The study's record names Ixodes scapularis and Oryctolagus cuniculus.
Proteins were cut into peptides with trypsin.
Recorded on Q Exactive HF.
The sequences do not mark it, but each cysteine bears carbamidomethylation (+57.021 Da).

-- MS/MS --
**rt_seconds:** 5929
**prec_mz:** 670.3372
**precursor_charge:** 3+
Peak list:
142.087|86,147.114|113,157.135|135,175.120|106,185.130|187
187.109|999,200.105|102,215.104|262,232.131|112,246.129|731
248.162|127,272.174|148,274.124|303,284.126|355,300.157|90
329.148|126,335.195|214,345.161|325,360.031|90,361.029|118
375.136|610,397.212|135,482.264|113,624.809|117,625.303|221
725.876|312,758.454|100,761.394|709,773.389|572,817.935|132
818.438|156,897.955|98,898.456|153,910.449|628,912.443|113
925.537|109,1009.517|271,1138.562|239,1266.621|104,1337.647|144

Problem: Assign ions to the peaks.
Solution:
ion	m/z
y1+	147.114
y2+	248.162
y3+	335.195
y4+	482.264
y7+	773.389
y8+	910.449
y9+	1009.517
y10+	1138.562
y11+	1266.621
y12+	1337.647
y13++	725.876
y14++	761.394
y15++	817.935
y16++	897.955
b2+	215.104
b3+	375.136
y11-H2O++	624.809
y11-NH3++	625.303
a2+	187.109
internal IA-CO	157.135
internal IA	185.130
internal AQ	200.105
internal CI-CO	246.129
internal CI	274.124
internal AQE	329.148
internal CIA	345.161
y15++ M+1	818.438
y16++ M+1	898.456

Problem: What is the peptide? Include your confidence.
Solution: DVCIALAQEVHGSFFSTK - 99%

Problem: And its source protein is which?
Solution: Putative apolipophorin (A0A4D5RJ09, Ixodes scapularis), residues 592 to 609; the same sequence is also encoded elsewhere (other genes: 1).

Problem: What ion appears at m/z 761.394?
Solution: The ion at m/z 761.394 is y14++, corresponding to the last 14 residues (ALAQEVHGSFFSTK), charge 2+.

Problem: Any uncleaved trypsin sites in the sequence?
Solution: No missed cleavages.